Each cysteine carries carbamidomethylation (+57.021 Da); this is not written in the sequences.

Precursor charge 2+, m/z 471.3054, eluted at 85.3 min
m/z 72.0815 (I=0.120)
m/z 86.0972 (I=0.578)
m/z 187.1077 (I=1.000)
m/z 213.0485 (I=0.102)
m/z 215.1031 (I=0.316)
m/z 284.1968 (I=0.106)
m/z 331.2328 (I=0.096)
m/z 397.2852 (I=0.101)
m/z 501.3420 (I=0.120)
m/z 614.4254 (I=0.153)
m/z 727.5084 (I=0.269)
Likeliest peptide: DVVLVGVLK
Match confidence: 0.60
Observed mass: 940.596 Da
Peak labels: immonium V = 72.0815, immonium L/I = 86.0972, a2 = 187.1077, b2 = 215.1031, y7 = 727.5084

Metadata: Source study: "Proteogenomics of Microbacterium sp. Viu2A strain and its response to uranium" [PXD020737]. Sample from Microbacterium sp. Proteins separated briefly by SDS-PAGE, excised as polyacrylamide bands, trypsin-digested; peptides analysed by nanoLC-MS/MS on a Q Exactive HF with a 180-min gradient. Sample conditions: strain: Viu2A. Proteins were subjected to digestion with trypsin. The data come from Q Exactive HF.